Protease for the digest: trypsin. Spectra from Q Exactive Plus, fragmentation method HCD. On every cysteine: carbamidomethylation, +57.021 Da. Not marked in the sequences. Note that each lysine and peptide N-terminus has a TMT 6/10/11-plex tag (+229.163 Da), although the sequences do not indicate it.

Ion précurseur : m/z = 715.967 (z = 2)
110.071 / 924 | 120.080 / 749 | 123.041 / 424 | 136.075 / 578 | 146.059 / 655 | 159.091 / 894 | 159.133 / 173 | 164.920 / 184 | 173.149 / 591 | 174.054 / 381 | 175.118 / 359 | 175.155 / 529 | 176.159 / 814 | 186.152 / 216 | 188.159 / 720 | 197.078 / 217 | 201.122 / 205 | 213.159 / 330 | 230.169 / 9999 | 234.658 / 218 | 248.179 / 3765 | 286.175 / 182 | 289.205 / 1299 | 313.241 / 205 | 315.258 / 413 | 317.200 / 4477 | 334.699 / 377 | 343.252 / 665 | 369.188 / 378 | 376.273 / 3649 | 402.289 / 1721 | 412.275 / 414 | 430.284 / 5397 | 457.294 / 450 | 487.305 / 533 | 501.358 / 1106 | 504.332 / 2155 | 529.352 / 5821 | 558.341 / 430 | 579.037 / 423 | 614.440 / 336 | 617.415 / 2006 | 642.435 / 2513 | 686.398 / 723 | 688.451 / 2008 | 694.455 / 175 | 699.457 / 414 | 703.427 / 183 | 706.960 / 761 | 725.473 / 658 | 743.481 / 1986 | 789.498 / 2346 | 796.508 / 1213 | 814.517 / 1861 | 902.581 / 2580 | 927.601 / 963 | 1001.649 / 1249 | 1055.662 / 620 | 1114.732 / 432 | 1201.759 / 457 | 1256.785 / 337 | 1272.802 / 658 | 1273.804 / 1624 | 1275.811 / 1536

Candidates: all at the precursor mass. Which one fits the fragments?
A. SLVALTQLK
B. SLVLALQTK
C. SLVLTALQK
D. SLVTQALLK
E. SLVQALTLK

Select C (SLVLTALQK).

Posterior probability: 99%
Ions assigned:
m/z 213.159: int(LV)
m/z 230.169: intact tag
m/z 286.175: int(LTA)
m/z 289.205: a1
m/z 317.200: b1
m/z 376.273: y1
m/z 402.289: a2
m/z 412.275: b2-H2O
m/z 430.284: b2
m/z 487.305: y2-NH3
m/z 501.358: a3
m/z 504.332: y2
m/z 529.352: b3
m/z 614.440: a4
m/z 617.415: y3
m/z 642.435: b4
m/z 688.451: y4
m/z 706.960: prec-H2O^2
m/z 725.473: b5-H2O
m/z 743.481: b5
m/z 789.498: y5
m/z 796.508: b6-H2O
m/z 814.517: b6
m/z 902.581: y6
m/z 927.601: b7
m/z 1001.649: y7
m/z 1055.662: b8
m/z 1114.732: y8